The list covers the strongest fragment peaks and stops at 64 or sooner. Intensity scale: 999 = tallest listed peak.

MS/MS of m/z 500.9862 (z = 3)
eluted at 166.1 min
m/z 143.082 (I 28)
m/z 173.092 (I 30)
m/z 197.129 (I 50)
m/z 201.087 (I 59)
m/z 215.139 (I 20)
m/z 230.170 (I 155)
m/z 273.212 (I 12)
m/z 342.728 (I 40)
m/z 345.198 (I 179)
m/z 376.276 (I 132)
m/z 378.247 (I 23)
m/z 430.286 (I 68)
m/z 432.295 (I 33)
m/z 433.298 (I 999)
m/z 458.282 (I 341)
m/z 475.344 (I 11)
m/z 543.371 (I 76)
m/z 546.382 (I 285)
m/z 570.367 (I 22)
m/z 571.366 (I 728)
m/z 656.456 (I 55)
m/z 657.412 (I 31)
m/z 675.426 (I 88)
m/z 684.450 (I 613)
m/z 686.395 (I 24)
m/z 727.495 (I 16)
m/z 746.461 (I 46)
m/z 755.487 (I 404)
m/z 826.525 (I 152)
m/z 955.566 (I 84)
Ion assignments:
| m/z | ion |
|---|---|
| 143.08 | internal-AA |
| 173.09 | internal-AE-28 |
| 201.09 | internal-AE |
| 230.17 | intact tag |
| 345.20 | b1 |
| 376.28 | y1 |
| 430.29 | a2 |
| 433.30 | y2 |
| 458.28 | b2 |
| 543.37 | a3 |
| 546.38 | y3 |
| 570.37 | y9-17^2 |
| 571.37 | b3 |
| 656.46 | a4 |
| 657.41 | y4-18 |
| 675.43 | y4 |
| 684.45 | b4 |
| 727.50 | a5 |
| 746.46 | y5 |
| 755.49 | b5 |
| 826.53 | b6 |
| 955.57 | b7 |
Proposed sequence: (+229.16)-DLLLAAELGK(+229.16), probability 99%
PTMs: a TMT 6/10/11-plex tag on the N-terminus and a TMT 6/10/11-plex tag on K10; Formula: C63[13C]8H123N13[15N]2O19; Calculated mass: 1499.9329 Da; Bonds covered: 9 of 9; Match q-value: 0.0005; Taxon: Homo sapiens; Measured neutral mass: 1499.937 Da; Residues whose order the peaks leave open: none

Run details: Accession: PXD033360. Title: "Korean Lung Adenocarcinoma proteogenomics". Origin (species): Homo sapiens. Cleaved with trypsin. MS2 spectra: HCD, acquired on Q Exactive.